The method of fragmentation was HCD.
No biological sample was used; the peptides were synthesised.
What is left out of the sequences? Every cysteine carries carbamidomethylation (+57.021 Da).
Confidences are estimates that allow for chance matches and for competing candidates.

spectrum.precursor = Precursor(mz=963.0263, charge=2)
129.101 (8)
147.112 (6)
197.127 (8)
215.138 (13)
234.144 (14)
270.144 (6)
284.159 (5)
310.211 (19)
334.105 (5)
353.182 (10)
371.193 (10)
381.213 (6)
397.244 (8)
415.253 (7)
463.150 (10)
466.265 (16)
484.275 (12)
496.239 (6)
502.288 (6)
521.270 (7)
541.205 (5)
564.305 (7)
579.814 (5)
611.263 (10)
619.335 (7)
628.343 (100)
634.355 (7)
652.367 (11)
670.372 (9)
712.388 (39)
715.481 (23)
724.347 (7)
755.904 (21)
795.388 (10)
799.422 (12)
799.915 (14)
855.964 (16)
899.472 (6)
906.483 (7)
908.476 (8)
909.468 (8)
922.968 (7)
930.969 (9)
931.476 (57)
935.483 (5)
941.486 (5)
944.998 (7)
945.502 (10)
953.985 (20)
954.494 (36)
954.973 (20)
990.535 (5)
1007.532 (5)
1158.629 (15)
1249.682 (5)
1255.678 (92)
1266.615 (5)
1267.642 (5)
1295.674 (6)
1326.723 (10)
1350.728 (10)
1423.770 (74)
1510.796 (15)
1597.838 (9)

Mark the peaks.
129.101 -> y1-H2O, 147.112 -> y1, 197.127 -> b2-H2O, 215.138 -> b2, 234.144 -> y2, 310.211 -> b3-H2O, 353.182 -> SPAP internal, 397.244 -> b4-H2O, 415.253 -> b4, 484.275 -> b5-H2O, 502.288 -> b5, 541.205 -> PPACD internal, 579.814 -> y10^2+, 619.335 -> y11-H2O^2+, 628.343 -> y11^2+, 652.367 -> b7-H2O, 670.372 -> b7, 712.388 -> y13^2+, 715.481 -> y6, 755.904 -> y14^2+, 799.422 -> y15^2+, 855.964 -> y16^2+, 906.483 -> y17^2+, 990.535 -> y8, 1158.629 -> y10, 1255.678 -> y11, 1326.723 -> y12, 1423.770 -> y13, 1510.796 -> y14, 1597.838 -> y15

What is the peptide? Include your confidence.
#1 LTLSSPAPPACDLRVLSK (0.99)

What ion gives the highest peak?
The peak at m/z 628.343 comes from y11^2+, that is, the last 11 residues (PPACDLRVLSK), charge 2+.

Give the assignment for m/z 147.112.
For m/z 147.112, the assignment is y1: the last residue (K), charge 1+.

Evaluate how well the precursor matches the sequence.
Calculation gives m/z 963.0299, hence an error of -3.7 ppm.

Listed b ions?
b2, b4, b5 and b7.